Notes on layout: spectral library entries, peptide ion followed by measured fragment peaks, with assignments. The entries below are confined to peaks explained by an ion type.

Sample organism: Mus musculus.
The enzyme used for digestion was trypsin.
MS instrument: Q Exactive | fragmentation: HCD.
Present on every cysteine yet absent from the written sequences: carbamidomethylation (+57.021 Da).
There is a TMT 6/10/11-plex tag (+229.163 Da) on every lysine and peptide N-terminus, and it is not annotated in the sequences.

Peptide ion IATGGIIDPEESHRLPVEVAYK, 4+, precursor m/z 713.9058
102.056 5 Imm-E
110.072 33 Imm-H
136.076 21 Imm-Y
169.134 4 int. PV-CO
197.129 6 int. PV
199.108 10 int. PE-CO
227.103 13 int. PE
229.118 11 int. ID
230.170 100 whole tag
315.260 16 a1
326.171 5 int. IDP
343.255 15 b1
376.276 74 y1
414.291 16 b2
510.246 4 int. ESHR
515.340 11 b3
539.340 51 y2
572.360 12 b4
610.377 44 y3
629.382 89 b5
709.444 16 y4
742.467 62 b6
764.446 14 y11++
828.969 15 y12++
829.468 18 y12++ isotope
838.489 6 y5
855.549 15 b7
893.490 6 y13++
893.989 11 y13++ isotope
942.013 28 y14++
942.514 51 y14++ isotope
970.578 23 b8
1034.612 5 y7
Posterior probability: 0.99